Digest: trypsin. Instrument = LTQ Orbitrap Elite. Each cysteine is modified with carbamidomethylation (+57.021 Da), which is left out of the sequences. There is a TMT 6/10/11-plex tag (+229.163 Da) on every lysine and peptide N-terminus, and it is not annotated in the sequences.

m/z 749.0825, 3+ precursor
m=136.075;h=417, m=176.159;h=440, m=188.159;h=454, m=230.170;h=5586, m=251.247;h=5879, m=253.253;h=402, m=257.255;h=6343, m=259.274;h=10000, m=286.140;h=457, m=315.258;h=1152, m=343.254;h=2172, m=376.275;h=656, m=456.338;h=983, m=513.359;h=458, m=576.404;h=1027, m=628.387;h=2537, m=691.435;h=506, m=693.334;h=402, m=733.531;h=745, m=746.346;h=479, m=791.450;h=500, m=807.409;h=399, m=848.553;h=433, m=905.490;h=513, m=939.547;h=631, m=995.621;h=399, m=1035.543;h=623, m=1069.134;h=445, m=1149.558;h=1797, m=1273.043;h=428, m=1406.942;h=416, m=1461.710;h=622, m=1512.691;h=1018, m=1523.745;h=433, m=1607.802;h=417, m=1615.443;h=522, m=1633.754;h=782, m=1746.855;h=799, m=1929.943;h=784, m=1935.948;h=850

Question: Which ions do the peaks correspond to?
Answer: 136.075: immonium Y, 230.170: tag ion, 286.140: int(IGD), 315.258: a1, 343.254: b1, 376.275: y1, 456.338: b2, 513.359: b3, 628.387: b4, 733.531: y2, 791.450: b5, 848.553: y3, 905.490: b6, 995.621: y4, 1149.558: b8, 1512.691: b11

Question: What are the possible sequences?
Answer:
1) LIGDYNEDTFDKK - almost certain

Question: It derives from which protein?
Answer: aspartate transaminase (MGAL_10B042773, A0A8B6GLQ5), residues 19 to 31.

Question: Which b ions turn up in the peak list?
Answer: b1, b2, b3, b4, b5, b6, b8 and b11.